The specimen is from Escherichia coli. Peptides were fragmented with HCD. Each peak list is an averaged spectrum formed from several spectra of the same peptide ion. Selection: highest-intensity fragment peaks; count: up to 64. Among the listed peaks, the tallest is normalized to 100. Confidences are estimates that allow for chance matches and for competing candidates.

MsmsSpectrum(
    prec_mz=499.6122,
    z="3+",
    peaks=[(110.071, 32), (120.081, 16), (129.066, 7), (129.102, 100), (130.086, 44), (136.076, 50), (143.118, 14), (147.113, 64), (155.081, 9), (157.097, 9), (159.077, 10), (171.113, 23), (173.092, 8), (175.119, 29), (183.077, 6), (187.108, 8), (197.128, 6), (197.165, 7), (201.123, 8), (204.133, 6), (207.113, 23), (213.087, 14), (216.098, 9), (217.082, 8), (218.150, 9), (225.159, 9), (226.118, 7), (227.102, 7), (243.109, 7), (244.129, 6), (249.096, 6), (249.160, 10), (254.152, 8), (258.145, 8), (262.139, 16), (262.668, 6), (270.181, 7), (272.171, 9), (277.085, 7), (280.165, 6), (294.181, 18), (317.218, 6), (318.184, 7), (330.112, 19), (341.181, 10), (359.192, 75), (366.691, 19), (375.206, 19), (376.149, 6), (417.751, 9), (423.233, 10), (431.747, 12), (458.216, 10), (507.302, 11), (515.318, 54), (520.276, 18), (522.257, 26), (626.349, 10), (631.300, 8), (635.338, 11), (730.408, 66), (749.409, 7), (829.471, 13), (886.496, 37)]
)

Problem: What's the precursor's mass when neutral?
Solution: 1495.815 Da, from (m/z − 1.00728) × 3.

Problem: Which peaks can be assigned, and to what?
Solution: H immonium 110.071; y1-H2O 129.102; y1-NH3 130.086; Y immonium 136.076; y1 147.113; int(PD) 213.087; b2-NH3 225.159; int(QN) 243.109; y2-H2O 244.129; b4^2 254.152; y2 262.139; b5^2 318.184; y3-H2O 341.181; y3 359.192; b6-NH3^2 366.691; b6^2 375.206; int(YPD) 376.149; b7-NH3^2 423.233; b7^2 431.747; b4 507.302; y4 522.257; y6-H2O 730.408; b6 749.409

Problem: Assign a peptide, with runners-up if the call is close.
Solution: KLQHQNLLYPDK
Certainty: near certain, 99%

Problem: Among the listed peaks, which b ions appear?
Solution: b4, b5, b6 and b7.